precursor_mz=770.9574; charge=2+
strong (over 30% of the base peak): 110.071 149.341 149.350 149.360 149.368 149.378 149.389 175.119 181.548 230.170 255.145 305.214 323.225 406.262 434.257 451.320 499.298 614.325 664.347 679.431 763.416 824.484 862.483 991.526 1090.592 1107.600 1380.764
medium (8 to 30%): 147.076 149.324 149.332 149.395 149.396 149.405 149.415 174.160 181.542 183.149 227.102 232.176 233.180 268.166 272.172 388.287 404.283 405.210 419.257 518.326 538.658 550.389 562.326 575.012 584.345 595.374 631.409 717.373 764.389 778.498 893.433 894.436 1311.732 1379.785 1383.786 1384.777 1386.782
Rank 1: [TMTpro]-ETEVVEVK[TMTpro]
Probability: 99%
Also possible: none found
Modified residues: a TMTpro tag on the N-terminus and a TMTpro tag on K8
Calculated monoisotopic mass: 1539.9005 Da
Precursor error: -0.2 ppm
Explained intensity: 29%
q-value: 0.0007
Source protein: Zinc fingers and homeoboxes protein 2 (Zhx2, Q8C0C0)
Protein's organism: Mus musculus
Measured neutral mass: 1539.900 Da
Residues whose order the peaks leave open: T2-E3
What each peak is: 451.320 y1; 550.389 y2; 679.431 y3; 778.498 y4; 434.257 b1; 664.347 b3; 763.416 b4; 862.483 b5; 991.526 b6; 1090.592 b7; 406.262 a1; 305.214 cleaved tag

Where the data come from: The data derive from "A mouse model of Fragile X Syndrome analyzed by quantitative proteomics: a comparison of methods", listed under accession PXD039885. organism=Mus musculus. Cryopulverized cerebellum lysed by sonication, DTT/CAA, SP3 cleanup and on-bead Trypsin/LysC digestion; TMTpro labeling and high pH reverse phase fractionation; EASY-nLC 1200, 50 cm EASY-Spray column, Orbitrap Eclipse with MS2, SPS-MS3 or RTS-MS3 acquisition. Sample conditions: material: cerebellum; tmt mix: wild type and Fmr1 knockout. Digestion protease: trypsin. These are HCD spectra acquired on Orbitrap Eclipse.